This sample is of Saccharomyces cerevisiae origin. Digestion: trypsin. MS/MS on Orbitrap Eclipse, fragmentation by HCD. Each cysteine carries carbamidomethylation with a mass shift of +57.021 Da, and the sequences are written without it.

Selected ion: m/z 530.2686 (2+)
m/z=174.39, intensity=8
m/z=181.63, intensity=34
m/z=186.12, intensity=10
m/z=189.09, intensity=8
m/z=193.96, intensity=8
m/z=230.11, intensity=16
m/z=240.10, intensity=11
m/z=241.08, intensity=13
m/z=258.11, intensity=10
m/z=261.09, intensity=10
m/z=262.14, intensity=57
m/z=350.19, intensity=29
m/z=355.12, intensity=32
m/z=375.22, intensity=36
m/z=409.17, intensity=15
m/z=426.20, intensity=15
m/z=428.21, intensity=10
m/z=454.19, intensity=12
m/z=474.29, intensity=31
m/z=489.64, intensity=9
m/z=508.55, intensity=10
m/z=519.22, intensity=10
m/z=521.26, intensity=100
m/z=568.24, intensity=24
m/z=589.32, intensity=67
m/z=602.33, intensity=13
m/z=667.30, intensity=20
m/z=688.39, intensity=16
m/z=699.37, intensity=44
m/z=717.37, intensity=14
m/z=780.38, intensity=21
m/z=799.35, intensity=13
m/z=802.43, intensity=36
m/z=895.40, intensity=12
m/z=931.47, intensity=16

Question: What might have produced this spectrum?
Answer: QENVDVIDK
Confidence in the match: firm, 99%

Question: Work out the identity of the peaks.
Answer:
262.14  y2+
375.22  y3+
474.29  y4+
589.32  y5+
688.39  y6+
802.43  y7+
931.47  y8+
258.11  b2+
240.10  b2-H2O+
241.08  b2-NH3+
355.12  b3-NH3+
454.19  b4-NH3+
568.24  b5-H2O+
667.30  b6-H2O+
780.38  b7-H2O+
230.11  a2+
521.26  precursor-H2O++
428.21  int. NVDV

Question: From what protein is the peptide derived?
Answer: Protein SSO1 (SSO1, P32867), residues 225 to 233 (shared; other genes: 1).

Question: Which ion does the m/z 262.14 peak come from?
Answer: The ion observed at m/z 262.14 is y2+. It represents the last 2 residues (DK), charge 1+.